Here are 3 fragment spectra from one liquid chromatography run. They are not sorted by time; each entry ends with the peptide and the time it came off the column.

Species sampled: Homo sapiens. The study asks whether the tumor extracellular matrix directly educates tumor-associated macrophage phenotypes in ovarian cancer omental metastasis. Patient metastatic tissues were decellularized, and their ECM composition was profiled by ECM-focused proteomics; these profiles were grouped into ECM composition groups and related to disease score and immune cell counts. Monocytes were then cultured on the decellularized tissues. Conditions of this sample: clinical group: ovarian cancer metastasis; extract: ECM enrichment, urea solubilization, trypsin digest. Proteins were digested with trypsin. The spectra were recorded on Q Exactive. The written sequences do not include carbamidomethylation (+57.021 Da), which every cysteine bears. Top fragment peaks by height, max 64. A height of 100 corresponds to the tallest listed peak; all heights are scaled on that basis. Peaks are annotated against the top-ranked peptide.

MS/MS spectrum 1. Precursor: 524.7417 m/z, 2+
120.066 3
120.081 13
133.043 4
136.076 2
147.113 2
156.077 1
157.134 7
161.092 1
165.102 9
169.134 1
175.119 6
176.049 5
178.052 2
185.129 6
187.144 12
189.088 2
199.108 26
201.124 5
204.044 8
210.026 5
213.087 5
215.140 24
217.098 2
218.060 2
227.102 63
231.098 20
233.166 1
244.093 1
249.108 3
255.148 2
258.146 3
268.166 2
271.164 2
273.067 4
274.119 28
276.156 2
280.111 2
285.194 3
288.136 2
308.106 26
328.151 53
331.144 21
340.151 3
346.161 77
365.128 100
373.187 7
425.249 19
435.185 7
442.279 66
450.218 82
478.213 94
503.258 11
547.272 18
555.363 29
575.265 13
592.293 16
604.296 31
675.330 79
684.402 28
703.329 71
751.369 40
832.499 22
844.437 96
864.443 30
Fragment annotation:
m/z 120.07: y(1)+ +T
m/z 249.11: y(2)+ +E
m/z 346.16: y(3)+ +P
m/z 308.11: b(2)+ +FC
m/z 365.13: b(3)+ +G
m/z 478.21: b(4)+ +L
m/z 575.27: b(5)+ +P
m/z 703.33: b(6)+ +Q
m/z 231.10: y(2)-H2O+
m/z 328.15: y(3)-H2O+
m/z 280.11: a(2)+
m/z 450.22: a(4)+
m/z 547.27: a(5)+
m/z 675.33: a(6)+
m/z 268.17: GLP internal
m/z 331.14: CGL internal
m/z 120.08: immonium F
m/z 133.04: immonium C(cam)
Top candidate: FCGLPQPET
Conf.: 99%
tR = 73.2 min

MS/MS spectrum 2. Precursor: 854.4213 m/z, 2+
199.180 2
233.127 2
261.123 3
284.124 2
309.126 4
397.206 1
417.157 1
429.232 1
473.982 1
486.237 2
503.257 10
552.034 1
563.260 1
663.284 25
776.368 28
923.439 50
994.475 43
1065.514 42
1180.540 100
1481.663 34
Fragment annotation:
m/z 503.26: y(5)+
m/z 663.28: y(6)+ +C
m/z 776.37: y(7)+ +I
m/z 923.44: y(8)+ +F
m/z 994.48: y(9)+ +A
m/z 1065.51: y(10)+ +A
m/z 1180.54: y(11)+ +D
m/z 1481.66: y(14)+ +DSV
m/z 429.23: b(4)+
m/z 199.18: a(2)+
Top candidate: ILDSVDAAFICPGSSR
Conf.: 99%
tR = 87.7 min

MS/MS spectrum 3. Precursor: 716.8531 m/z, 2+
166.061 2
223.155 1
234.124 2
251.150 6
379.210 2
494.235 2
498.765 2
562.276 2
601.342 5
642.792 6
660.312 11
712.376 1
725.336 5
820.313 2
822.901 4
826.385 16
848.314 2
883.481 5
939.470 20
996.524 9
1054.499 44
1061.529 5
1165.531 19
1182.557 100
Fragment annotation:
m/z 562.28: y(4)+
m/z 725.34: y(5)+ +Y
m/z 826.39: y(6)+ +T
m/z 939.47: y(7)+ +I
m/z 1054.50: y(8)+ +N(deam)
m/z 1182.56: y(9)+ +Q
m/z 660.31: y(10)++ +H
m/z 251.15: b(2)+ +IH
m/z 379.21: b(3)+ +Q
m/z 494.24: b(4)+ +N(deam)
m/z 1165.53: y(9)-NH3+
m/z 223.16: a(2)+
Top candidate: IHQN(deam)ITYQVCR
Conf.: 99%
tR = 42.8 min